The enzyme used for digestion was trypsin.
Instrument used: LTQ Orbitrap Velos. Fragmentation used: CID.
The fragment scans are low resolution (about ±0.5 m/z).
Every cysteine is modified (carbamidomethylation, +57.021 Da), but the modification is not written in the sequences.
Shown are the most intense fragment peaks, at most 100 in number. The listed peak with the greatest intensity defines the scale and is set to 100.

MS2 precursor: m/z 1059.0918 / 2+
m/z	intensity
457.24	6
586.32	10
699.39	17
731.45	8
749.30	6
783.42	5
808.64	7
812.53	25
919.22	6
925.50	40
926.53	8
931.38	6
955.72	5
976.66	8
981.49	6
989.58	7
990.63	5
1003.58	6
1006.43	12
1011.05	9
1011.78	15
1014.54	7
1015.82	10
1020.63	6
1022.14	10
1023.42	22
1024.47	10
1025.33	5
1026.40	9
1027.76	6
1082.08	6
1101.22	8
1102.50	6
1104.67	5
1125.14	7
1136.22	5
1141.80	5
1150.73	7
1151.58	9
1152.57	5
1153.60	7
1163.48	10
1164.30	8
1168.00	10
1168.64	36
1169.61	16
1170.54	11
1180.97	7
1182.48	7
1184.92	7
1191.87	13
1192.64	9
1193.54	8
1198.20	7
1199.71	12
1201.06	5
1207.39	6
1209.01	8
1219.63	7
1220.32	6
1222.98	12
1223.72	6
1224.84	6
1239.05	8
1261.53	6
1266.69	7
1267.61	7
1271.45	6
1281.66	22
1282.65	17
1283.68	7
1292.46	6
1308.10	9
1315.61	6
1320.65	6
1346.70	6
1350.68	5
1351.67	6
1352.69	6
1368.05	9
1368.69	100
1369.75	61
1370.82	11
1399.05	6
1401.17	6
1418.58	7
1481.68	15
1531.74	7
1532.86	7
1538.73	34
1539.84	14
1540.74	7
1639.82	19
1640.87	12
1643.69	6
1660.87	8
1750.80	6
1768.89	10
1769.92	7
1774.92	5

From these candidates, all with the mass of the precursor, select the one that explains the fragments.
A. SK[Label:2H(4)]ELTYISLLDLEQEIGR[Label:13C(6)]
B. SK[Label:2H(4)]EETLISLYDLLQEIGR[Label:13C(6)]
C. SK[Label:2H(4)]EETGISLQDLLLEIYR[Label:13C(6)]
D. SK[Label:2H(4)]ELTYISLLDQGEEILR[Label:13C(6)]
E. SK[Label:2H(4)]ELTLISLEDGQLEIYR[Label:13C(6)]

Choice C (SK[Label:2H(4)]EETGISLQDLLLEIYR[Label:13C(6)]). Totals of matched b and y ions: 6 for A, 6 for B, 18 for C, 6 for D and 9 for E.

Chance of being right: 0.99
Annotation: 457.24 = y3; 586.32 = y4; 699.39 = y5; 731.45 = b7-H2O; 749.30 = b7; 812.53 = y6; 925.50 = y7; 926.53 = y7 isotope; 931.38 = b9-H2O; 1015.82 = y17(2+); 1023.42 = y8-NH3; 1024.47 = y8-NH3 isotope; 1151.58 = y9-NH3; 1152.57 = y9-NH3 isotope; 1168.64 = y9; 1169.61 = y9 isotope; 1281.66 = y10; 1282.65 = y10 isotope; 1350.68 = y11-H2O; 1351.67 = y11-NH3; 1352.69 = y11-NH3 isotope; 1368.69 = y11; 1369.75 = y11 isotope; 1418.58 = b13; 1481.68 = y12; 1531.74 = b14; 1532.86 = b14 isotope; 1538.73 = y13; 1539.84 = y13 isotope; 1639.82 = y14; 1640.87 = y14 isotope; 1643.69 = b15-NH3; 1660.87 = b15; 1750.80 = y15-H2O; 1768.89 = y15; 1769.92 = y15 isotope